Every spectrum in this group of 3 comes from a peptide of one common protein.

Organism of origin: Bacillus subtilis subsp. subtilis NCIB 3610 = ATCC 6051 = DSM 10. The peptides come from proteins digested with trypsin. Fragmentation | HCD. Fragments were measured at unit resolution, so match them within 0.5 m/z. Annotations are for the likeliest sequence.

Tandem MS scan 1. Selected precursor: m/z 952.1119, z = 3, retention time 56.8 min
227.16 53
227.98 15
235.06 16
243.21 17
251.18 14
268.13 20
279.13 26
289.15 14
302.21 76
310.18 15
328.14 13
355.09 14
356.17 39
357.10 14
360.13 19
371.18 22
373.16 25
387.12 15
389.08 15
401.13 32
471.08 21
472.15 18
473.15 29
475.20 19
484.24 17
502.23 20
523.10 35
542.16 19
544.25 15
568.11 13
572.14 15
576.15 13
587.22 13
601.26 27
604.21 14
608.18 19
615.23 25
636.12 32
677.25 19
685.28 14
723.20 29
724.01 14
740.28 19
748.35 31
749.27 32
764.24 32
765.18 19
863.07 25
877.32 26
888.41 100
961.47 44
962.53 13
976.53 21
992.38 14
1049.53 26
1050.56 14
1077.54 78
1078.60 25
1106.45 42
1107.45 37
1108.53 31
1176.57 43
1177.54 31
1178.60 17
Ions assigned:
289.15 y2
302.21 b3
401.13 b4
475.20 y3
576.15 y4
677.25 y5
723.20 y14(2+)
764.24 y6
765.18 y6 13C
877.32 y7
992.38 y8
1049.53 y9
1050.56 y9 13C
1106.45 y10
1107.45 y10 13C
1176.57 b11
Ranking:
1. TAEVPEEDAFSFSPLGAGGDISTTWNR	firm

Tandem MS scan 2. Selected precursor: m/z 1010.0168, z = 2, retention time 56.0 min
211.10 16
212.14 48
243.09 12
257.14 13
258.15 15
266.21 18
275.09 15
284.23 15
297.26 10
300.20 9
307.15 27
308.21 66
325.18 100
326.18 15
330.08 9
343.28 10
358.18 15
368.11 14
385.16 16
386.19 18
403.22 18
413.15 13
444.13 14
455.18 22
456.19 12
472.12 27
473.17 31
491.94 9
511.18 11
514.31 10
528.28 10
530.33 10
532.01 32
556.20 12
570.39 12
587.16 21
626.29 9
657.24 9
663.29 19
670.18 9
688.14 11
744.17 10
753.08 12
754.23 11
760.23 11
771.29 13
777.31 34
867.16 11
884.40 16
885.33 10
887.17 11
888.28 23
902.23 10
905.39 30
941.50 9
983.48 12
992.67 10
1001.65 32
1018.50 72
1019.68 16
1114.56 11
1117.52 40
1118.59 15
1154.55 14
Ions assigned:
212.14 b2
257.14 y2-18
258.15 y2-17
275.09 y2
297.26 a3
307.15 b3-18
308.21 b3-17
325.18 b3
385.16 y3-18
386.19 y3-17
403.22 y3
455.18 b4-17
472.12 b4
587.16 b5
663.29 y5
771.29 b7-18
777.31 y6
884.40 b8-18
885.33 b8-18 13C
905.39 y7
983.48 b9-18
1018.50 y8
1019.68 y8 13C
1114.56 b10
1117.52 y9
1118.59 y9 13C
Ranking:
1. NPLFDTTLVLQNMEQQK	firm

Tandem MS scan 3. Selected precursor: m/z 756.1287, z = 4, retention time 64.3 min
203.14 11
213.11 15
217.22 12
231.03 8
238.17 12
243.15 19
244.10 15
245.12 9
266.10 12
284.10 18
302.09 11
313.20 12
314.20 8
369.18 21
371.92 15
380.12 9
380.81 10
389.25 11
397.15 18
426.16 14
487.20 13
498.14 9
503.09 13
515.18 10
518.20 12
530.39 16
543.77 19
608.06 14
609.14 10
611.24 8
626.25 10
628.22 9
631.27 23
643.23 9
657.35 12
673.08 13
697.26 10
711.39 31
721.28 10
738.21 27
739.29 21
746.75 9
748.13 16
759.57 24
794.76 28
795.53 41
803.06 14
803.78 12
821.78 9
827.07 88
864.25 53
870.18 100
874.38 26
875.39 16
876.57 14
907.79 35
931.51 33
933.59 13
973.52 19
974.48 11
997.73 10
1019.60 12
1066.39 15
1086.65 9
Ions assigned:
231.03 b2
302.09 b3
380.12 y6(2+)
389.25 y3
397.15 b4-18
487.20 y8(2+)
518.20 y4
543.77 y9(2+)
631.27 y5
711.39 y17(3+)
794.76 y13(2+)
827.07 y20(3+)
874.38 y7
875.39 y7 13C
907.79 y22(3+)
931.51 y23(3+)
933.59 y15(2+)
973.52 y8
974.48 y8 13C
997.73 y16(2+)
1086.65 y9
Ranking:
1. ETALEAFEHQNYPFEELVDKLELTR	firm

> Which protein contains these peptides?
Plipastatin synthase subunit D (ppsD, P94459).